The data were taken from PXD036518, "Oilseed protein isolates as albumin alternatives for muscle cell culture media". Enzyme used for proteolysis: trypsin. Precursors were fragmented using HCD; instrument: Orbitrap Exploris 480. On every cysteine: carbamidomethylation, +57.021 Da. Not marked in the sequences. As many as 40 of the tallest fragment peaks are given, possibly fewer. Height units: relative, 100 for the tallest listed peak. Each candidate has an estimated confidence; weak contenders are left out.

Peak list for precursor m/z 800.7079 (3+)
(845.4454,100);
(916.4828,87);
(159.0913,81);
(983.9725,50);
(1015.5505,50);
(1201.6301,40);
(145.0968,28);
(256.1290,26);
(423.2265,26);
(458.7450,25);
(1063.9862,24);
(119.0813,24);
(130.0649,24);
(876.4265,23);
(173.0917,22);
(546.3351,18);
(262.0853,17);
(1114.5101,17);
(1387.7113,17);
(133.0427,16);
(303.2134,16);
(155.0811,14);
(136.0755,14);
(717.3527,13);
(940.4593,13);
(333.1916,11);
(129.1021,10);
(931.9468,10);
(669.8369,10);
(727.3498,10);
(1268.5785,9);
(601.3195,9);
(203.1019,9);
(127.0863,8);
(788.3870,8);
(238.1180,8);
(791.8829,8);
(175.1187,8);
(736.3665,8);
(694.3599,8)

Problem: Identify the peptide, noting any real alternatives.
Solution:
- ATTCSQSNYWWVAPSDKDRK - very high

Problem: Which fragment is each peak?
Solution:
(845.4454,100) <y7>;
(916.4828,87) <y8>;
(159.0913,81) <immonium W>;
(983.9725,50) <y16 2+>;
(1015.5505,50) <y9>;
(1201.6301,40) <y10>;
(145.0968,28) <a2>;
(256.1290,26) <b3-H2O>;
(423.2265,26) <y7 2+>;
(458.7450,25) <y8 2+>;
(1063.9862,24) <y17 2+>;
(119.0813,24) <?>;
(130.0649,24) <?>;
(876.4265,23) <y14 2+>;
(173.0917,22) <b2>;
(546.3351,18) <y4>;
(262.0853,17) <internal TC>;
(1114.5101,17) <y18 2+>;
(1387.7113,17) <y11>;
(133.0427,16) <immonium C(cam)>;
(303.2134,16) <y2>;
(155.0811,14) <b2-H2O>;
(136.0755,14) <immonium Y>;
(717.3527,13) <?>;
(940.4593,13) <y15 2+>;
(333.1916,11) <?>;
(129.1021,10) <y1-H2O>;
(931.9468,10) <y15-NH3 2+>;
(669.8369,10) <?>;
(727.3498,10) <?>;
(1268.5785,9) <?>;
(601.3195,9) <y10 2+>;
(203.1019,9) <internal TT>;
(127.0863,8) <?>;
(788.3870,8) <?>;
(238.1180,8) <?>;
(791.8829,8) <?>;
(175.1187,8) <?>;
(736.3665,8) <?>;
(694.3599,8) <y11 2+>

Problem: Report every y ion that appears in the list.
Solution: y2, y4, y7, y8, y9, y10, y11, y14, y15, y16, y17 and y18.